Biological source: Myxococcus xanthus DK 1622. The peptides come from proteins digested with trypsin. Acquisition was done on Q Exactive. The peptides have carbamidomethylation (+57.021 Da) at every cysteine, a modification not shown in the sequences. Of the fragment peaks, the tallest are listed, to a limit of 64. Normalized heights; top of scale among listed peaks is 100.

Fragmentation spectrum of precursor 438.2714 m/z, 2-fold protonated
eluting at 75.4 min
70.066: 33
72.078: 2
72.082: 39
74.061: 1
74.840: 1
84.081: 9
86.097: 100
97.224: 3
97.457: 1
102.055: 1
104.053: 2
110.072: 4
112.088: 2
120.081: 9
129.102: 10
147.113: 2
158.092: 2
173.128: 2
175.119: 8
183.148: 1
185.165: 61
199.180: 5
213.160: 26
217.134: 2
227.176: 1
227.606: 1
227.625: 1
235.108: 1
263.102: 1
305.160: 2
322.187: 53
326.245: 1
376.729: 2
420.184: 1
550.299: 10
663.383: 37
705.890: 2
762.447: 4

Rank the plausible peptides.
LVLLDFR
Reliability: confident

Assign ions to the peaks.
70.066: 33 unknown
72.078: 2 unknown
72.082: 39 immonium V
74.061: 1 unknown
74.840: 1 unknown
84.081: 9 unknown
86.097: 100 immonium L/I
97.224: 3 unknown
97.457: 1 unknown
102.055: 1 unknown
104.053: 2 unknown
110.072: 4 unknown
112.088: 2 immonium R-NH3
120.081: 9 immonium F
129.102: 10 unknown
147.113: 2 unknown
158.092: 2 y1-NH3+
173.128: 2 unknown
175.119: 8 y1+
183.148: 1 unknown
185.165: 61 a2+
199.180: 5 internal LL-CO
213.160: 26 b2+
217.134: 2 unknown
227.176: 1 internal LL
227.606: 1 unknown
227.625: 1 unknown
235.108: 1 internal DF-CO
263.102: 1 internal DF
305.160: 2 y2-NH3+
322.187: 53 y2+
326.245: 1 b3+
376.729: 2 unknown
420.184: 1 y3-NH3+
550.299: 10 y4+
663.383: 37 y5+
705.890: 2 unknown
762.447: 4 y6+

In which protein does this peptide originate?
Hydrolase, alpha/beta fold family (MXAN_5974, Q1CZR4), residues 56 to 62.

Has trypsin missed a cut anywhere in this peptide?
None present.

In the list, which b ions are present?
b2 and b3.

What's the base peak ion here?
m/z 86.097 is due to immonium L/I, that is, the immonium ion of leucine or isoleucine.